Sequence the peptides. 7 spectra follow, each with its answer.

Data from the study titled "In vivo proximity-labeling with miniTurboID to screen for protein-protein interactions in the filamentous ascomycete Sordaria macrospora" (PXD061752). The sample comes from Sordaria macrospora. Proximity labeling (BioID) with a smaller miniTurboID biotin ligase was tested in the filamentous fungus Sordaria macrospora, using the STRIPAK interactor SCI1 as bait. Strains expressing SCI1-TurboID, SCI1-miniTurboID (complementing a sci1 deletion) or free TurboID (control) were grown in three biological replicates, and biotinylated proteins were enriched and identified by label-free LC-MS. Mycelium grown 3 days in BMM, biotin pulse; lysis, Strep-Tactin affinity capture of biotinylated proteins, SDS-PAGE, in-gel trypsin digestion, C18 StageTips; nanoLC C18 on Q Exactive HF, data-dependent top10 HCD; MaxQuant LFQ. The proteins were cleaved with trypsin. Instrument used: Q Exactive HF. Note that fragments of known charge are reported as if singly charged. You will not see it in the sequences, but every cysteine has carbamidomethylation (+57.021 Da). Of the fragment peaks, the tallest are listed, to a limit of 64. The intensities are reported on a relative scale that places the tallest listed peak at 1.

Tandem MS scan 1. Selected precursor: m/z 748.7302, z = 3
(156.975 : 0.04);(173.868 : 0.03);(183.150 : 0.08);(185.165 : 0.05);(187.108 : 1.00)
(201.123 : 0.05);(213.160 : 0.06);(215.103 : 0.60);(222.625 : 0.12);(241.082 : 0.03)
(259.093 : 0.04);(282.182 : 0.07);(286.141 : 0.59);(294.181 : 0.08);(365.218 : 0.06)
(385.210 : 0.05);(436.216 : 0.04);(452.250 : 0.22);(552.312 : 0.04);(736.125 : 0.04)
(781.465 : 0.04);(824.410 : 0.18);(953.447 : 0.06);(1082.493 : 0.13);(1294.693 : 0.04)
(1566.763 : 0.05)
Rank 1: DVAVGNPIAILVEEGTDVSAFK, probability 90%
Chemical formula: C100H162N24O34
Cleavages seen: 9 of 21
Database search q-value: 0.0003
Peaks accounted for: 294.181 = y2; 365.218 = y3; 452.250 = y4; 824.410 = y8; 953.447 = y9; 1082.493 = y10; 215.103 = b2; 286.141 = b3; 385.210 = b4; 187.108 = a2; 185.165 = internal-LV-CO; 213.160 = internal-LV; 241.082 = internal-EE-H2O; 259.093 = internal-EE; 282.182 = internal-PIA

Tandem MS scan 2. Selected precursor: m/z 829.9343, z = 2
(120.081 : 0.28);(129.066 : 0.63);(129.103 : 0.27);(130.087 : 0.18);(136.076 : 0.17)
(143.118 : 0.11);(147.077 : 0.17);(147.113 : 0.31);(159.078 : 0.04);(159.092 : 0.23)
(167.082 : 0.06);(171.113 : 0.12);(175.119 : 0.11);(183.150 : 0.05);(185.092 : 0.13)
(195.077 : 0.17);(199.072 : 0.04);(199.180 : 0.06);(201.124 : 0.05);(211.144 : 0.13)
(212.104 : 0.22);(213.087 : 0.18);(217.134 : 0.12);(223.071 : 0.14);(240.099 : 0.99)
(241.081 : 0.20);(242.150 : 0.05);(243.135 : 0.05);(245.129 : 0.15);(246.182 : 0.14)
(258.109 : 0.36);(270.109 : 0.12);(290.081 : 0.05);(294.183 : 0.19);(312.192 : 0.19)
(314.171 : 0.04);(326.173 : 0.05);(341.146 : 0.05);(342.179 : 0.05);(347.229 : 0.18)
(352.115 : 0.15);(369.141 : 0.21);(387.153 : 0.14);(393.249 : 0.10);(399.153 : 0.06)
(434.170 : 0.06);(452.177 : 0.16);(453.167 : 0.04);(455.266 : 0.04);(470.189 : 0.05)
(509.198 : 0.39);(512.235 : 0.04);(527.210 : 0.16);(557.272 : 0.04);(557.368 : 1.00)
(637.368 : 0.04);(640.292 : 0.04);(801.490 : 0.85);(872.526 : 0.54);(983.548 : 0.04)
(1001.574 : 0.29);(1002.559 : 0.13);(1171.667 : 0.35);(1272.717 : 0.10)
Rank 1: EQETGLEAPFPLTVK, probability 99%
Chemical formula: C75H119N17O25
Cleavages seen: 10 of 14
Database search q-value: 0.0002
Peaks accounted for: 147.113 = y1; 246.182 = y2; 347.229 = y3; 557.368 = y5; 801.490 = y7; 872.526 = y8; 1001.574 = y9; 1171.667 = y11; 1272.717 = y12; 258.109 = b2; 387.153 = b3; 129.103 = y1-H2O; 130.087 = y1-NH3; 983.548 = y9-H2O; 240.099 = b2-H2O; 241.081 = b2-NH3; 369.141 = b3-H2O; 470.189 = b4-H2O; 527.210 = b5-H2O; 640.292 = b6-H2O; 143.118 = internal-GL-CO; 159.078 = internal-TG; 171.113 = internal-GL; 183.150 = internal-PL-CO; 201.124 = internal-TV; 211.144 = internal-PL; 217.134 = internal-PF-CO; 243.135 = internal-LE; 245.129 = internal-PF; 294.183 = internal-PLT-H2O; 312.192 = internal-PLT; 314.171 = internal-LEA; 342.179 = internal-PFP; 455.266 = internal-PFPL; 120.081 = imm F

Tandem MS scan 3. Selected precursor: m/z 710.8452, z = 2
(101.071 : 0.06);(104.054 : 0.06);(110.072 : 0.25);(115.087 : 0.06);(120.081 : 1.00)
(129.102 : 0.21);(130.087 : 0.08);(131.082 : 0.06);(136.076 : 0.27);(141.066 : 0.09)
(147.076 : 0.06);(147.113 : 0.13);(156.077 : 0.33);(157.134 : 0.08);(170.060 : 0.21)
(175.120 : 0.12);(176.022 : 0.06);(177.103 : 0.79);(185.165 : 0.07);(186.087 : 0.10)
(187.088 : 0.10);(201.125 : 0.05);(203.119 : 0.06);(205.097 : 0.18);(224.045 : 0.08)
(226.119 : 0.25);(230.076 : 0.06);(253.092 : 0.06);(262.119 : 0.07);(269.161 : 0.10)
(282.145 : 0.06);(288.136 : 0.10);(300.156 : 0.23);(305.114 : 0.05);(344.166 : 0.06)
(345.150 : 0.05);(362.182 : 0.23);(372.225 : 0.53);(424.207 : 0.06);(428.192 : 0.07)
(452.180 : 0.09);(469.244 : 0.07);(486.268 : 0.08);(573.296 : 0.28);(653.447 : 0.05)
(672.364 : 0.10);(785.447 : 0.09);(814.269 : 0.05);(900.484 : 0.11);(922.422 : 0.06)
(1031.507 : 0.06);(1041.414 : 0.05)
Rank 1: GFGGAMDLVSNPQK, probability 99%
Chemical formula: C61H97N17O20S
Cleavages seen: 10 of 13
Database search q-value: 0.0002
Peaks accounted for: 147.113 = y1; 372.225 = y3; 486.268 = y4; 573.296 = y5; 672.364 = y6; 785.447 = y7; 900.484 = y8; 1031.507 = y9; 205.097 = b2; 262.119 = b3; 129.102 = y1-H2O; 130.087 = y1-NH3; 469.244 = y4-NH3; 187.088 = b2-H2O; 177.103 = a2; 186.087 = internal-GGA; 226.119 = internal-PQ; 101.071 = imm Q; 104.054 = imm M; 120.081 = imm F

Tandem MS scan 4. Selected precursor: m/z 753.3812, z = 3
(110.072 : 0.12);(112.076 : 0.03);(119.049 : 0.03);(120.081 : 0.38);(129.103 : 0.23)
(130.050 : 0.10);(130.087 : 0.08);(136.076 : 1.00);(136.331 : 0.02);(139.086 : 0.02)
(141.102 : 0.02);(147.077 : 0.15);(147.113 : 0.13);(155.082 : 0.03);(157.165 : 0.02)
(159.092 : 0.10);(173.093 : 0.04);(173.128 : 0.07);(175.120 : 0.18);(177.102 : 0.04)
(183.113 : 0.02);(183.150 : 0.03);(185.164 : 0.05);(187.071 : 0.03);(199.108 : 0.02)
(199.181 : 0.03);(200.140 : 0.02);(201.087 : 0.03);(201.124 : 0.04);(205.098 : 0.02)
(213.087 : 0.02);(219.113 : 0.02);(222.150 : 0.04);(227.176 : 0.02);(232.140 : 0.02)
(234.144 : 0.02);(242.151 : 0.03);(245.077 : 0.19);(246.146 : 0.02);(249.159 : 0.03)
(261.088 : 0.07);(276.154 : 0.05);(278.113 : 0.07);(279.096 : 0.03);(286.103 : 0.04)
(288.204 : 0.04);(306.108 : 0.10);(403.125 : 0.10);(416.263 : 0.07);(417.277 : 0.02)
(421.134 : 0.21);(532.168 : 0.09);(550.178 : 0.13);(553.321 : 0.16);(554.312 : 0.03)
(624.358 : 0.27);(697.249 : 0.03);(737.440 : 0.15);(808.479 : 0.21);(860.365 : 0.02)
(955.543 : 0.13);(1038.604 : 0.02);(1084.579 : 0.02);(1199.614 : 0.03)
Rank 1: LKGDPDRNYDEFALAHQLR, probability 99%
Chemical formula: C99H152N30O31
Cleavages seen: 10 of 18
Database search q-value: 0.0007
Peaks accounted for: 175.120 = y1; 288.204 = y2; 416.263 = y3; 553.321 = y4; 624.358 = y5; 737.440 = y6; 808.479 = y7; 955.543 = y8; 1084.579 = y9; 1199.614 = y10; 141.102 = b3-H2O 2+; 199.108 = b4-NH3 2+; 213.087 = internal-DP; 219.113 = internal-FA; 242.151 = internal-QL; 245.077 = internal-DE; 278.113 = internal-NY; 279.096 = internal-YD; 110.072 = imm H; 120.081 = imm F; 136.076 = imm Y

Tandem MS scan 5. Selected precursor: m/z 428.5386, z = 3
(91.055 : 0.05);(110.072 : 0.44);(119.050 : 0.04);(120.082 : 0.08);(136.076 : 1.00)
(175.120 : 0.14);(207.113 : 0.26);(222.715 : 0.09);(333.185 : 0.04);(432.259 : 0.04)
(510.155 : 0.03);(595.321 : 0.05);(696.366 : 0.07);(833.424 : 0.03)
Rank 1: AYTDHTYVASR, probability 99%
Chemical formula: C56H82N16O19
Cleavages seen: 6 of 10
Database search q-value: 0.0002
Peaks accounted for: 175.120 = y1; 333.185 = y3; 432.259 = y4; 595.321 = y5; 696.366 = y6; 833.424 = y7; 207.113 = a2; 110.072 = imm H; 136.076 = imm Y

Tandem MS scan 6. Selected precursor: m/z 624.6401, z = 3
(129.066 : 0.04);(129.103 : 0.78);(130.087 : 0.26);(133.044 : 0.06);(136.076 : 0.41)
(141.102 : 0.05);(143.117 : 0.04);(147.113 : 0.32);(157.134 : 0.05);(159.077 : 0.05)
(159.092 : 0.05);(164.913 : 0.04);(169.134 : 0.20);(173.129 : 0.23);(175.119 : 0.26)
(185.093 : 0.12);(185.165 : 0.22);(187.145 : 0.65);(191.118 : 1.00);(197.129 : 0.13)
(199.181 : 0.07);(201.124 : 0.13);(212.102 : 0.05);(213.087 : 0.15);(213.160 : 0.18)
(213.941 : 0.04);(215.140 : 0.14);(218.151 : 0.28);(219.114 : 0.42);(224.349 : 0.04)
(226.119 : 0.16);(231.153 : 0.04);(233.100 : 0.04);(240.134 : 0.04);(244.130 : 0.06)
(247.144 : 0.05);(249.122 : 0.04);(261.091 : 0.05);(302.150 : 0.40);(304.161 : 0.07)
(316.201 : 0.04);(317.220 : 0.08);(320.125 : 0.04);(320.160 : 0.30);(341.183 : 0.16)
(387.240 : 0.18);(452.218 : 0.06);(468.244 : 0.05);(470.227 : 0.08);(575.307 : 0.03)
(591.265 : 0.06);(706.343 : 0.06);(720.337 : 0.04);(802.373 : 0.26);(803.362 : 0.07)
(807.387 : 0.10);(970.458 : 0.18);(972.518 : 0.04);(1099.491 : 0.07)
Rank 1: AFTIPDKEYTMEEVAK, probability 99%
Chemical formula: C84H130N18O28S
Cleavages seen: 11 of 15
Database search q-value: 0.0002
Peaks accounted for: 147.113 = y1; 218.151 = y2; 317.220 = y3; 575.307 = y5; 706.343 = y6; 807.387 = y7; 970.458 = y8; 1099.491 = y9; 720.337 = y12 2+; 219.114 = b2; 320.160 = b3; 129.103 = y1-H2O; 130.087 = y1-NH3; 201.124 = y2-NH3; 302.150 = b3-H2O; 191.118 = a2; 185.093 = internal-PD-CO; 187.145 = internal-TI-CO; 197.129 = internal-TI-H2O; 213.087 = internal-PD; 215.140 = internal-TI; 244.130 = internal-DK; 249.122 = internal-FT; 261.091 = internal-ME; 341.183 = internal-PDK; 470.227 = internal-PDKE; 136.076 = imm Y

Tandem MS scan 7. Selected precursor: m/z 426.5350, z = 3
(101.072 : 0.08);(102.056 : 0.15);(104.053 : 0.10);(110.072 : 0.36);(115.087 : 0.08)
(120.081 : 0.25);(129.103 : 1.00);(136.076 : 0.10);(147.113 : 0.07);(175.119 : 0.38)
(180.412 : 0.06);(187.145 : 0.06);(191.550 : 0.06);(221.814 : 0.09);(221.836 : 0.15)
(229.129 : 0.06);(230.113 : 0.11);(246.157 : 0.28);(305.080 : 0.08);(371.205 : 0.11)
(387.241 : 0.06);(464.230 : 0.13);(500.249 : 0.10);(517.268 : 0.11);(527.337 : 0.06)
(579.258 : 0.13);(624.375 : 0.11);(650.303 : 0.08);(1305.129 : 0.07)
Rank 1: RVDEQADSMAR, probability 99%
Chemical formula: C49H84N18O20S
Cleavages seen: 7 of 10
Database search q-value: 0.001
Peaks accounted for: 175.119 = y1; 246.157 = y2; 464.230 = y4; 579.258 = y5; 650.303 = y6; 371.205 = b3; 500.249 = b4; 229.129 = y2-NH3; 101.072 = imm Q; 102.056 = imm E; 104.053 = imm M